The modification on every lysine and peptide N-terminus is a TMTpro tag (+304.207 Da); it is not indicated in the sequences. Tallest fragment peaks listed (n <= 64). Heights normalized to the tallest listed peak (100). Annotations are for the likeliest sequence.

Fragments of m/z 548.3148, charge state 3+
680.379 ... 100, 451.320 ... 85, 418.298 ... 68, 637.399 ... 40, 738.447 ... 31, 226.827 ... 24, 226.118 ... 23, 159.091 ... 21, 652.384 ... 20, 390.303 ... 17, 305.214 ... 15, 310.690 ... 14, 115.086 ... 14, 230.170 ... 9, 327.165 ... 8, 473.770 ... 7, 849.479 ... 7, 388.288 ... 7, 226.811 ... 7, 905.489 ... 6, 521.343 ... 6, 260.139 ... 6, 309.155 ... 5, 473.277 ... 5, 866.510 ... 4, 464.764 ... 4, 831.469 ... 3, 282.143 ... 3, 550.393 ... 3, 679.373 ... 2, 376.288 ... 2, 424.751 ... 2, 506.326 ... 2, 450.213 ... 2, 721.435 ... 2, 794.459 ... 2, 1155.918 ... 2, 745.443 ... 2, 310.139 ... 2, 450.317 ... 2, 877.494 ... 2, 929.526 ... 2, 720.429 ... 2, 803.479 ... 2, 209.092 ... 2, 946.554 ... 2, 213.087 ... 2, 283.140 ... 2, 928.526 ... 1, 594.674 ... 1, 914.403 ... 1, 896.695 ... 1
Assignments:
- y1, 451.320
- y2, 637.399
- y3, 738.447
- y4, 866.510
- b1, 418.298
- b3, 680.379
- b5, 905.489
- y2-NH3^2, 310.690
- y3-H2O, 720.429
- y4-NH3, 849.479
- y4-H2O^2, 424.751
- y5-H2O^2, 473.277
- y5-NH3^2, 473.770
- a1, 390.303
- a2, 521.343
- a3, 652.384
- a5, 877.494
- internal PQ, 226.118
- internal PQT-H2O, 309.155
- internal PQT, 327.165
- imm. W, 159.091
- tag ion, 305.214
Call: IMMPQTWK
How sure: 0.99
Could also be: none
Formula: C63[13C]14H125N13[15N]4O17S2; Monoisotopic mass: 1641.9232 Da; Neutral mass: 1641.923 Da

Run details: Digestion protease: trypsin. Data acquired on Orbitrap Fusion Lumos.